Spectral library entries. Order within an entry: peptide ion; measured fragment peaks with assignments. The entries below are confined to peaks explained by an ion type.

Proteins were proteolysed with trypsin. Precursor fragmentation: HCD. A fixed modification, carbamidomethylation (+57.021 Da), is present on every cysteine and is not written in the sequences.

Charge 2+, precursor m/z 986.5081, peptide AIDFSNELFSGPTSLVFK
157.1332 20 a2
185.1281 14 b2
216.0975 11 internal NE-CO
235.1073 13 internal FS
244.0925 8 internal NE
294.1809 30 y2
300.1551 51 b3
331.1246 7 internal SNE
357.1765 7 internal NEL
393.2491 15 y3
419.2285 11 a4
447.2238 7 b4
506.3337 10 y4
593.3650 10 y5
760.3151 13 b7-NH3
777.3405 20 b7
791.4655 24 y7
848.4870 54 y8
873.4015 6 b8-NH3
890.4258 6 b8
935.5187 85 y9
1082.5868 100 y10
1195.6700 61 y11
1306.6956 6 y12-H2O
1324.7151 18 y12
1438.7551 26 y13
1525.7854 27 y14
1787.8781 6 y16
ID confidence: 99%

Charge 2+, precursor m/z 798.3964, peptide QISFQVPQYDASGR
136.0755 2 Imm-Y
169.1334 1 internal VP-CO
175.1187 2 y1
187.0712 1 internal DA
197.1282 5 internal VP
207.1125 2 internal SF-CO
214.1547 15 a2
224.1391 2 b2-H2O
225.1230 1 b2-NH3
226.1184 1 internal PQ
228.1339 2 internal QV
235.1074 3 internal SF
242.1496 6 b2
276.1339 5 internal FQ
311.1711 4 b3-H2O
312.1551 3 b3-NH3
329.1816 4 b3
363.1659 7 internal SFQ
390.2092 7 y4
447.2087 2 y8(2+)
458.2397 3 b4-H2O
459.2236 3 b4-NH3
462.2346 2 internal SFQV
476.2500 3 b4
505.2362 2 y5
586.2975 4 b5-H2O
587.2822 3 b5-NH3
604.3090 2 b5
668.2987 3 y6
685.3660 6 b6-H2O
686.3524 3 b6-NH3
703.3772 2 b6
789.3882 13 precursor-H2O(2+)
796.3566 2 y7
876.3838 3 y8-NH3
893.4099 100 y8
992.4780 19 y9
1102.5259 1 y10-H2O
1103.5118 4 y10-NH3
1120.5358 11 y10
1267.6041 7 y11
1337.6097 1 y12-NH3
1354.6354 29 y12
ID confidence: 99%

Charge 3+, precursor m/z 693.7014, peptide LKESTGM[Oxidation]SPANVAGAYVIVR
175.1189 6 y1
242.1862 6 b2
283.1400 7 internal PAN
300.1552 6 b6-NH3(2+)
387.2715 8 y3
486.3398 11 y4
522.7953 7 y10-NH3(2+)
649.4028 19 y5
720.4401 10 y6
732.3883 100 y14(2+)
777.4613 73 y7
848.4978 68 y8
850.3977 6 b8
947.5660 8 y9
1044.5845 11 y10-NH3
1061.6089 6 y10
1132.5338 11 b11
1133.5321 13 b11 isotope
ID confidence: 99%

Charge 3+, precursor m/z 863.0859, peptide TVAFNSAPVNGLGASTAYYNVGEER
173.1284 32 a2
175.1189 9 y1
201.1233 27 b2
219.1127 4 internal AF
242.1499 8 internal LGA
272.1605 23 b3
285.1557 4 internal NGL
304.1615 13 y2
311.1713 10 internal PVN
333.1558 5 internal AFN
368.1929 9 internal PVNG
391.2344 4 a4
419.2292 5 b4
433.2045 8 y3
481.2768 6 internal PVNGL
490.2258 31 y4
533.2719 5 b5
589.2941 16 y5
592.3092 8 a6
602.2933 4 b6-H2O
620.3039 5 b6
673.3304 16 b7-H2O
674.3188 5 b7-NH3
691.3414 12 b7
703.3371 40 y6
866.4003 67 y7
940.4527 6 y18-NH3(2+)
948.9571 4 y18(2+)
1029.4630 100 y8
1040.5153 5 b11-H2O
1041.5074 6 b11-NH3
1058.5259 28 b11
1100.4999 63 y9
1201.5474 37 y10
1288.5792 46 y11
1359.6169 11 y12
1398.6273 5 y13-H2O
1416.6365 38 y13
1586.7404 5 y15
ID confidence: 99%

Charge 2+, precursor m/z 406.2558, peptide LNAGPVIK
129.1021 76 y1-H2O
130.0861 39 y1-NH3
147.1127 100 y1
200.1390 13 a2
211.1075 30 b2-NH3
228.1340 37 b2
243.1086 37 internal NAG
254.1497 27 internal GPV
260.1965 31 y2
325.1866 22 internal AGPV
356.1927 14 b4
456.3180 34 y4
513.3396 40 y5
584.3763 76 y6
681.3925 75 y7-NH3
698.4191 68 y7
ID confidence: 99%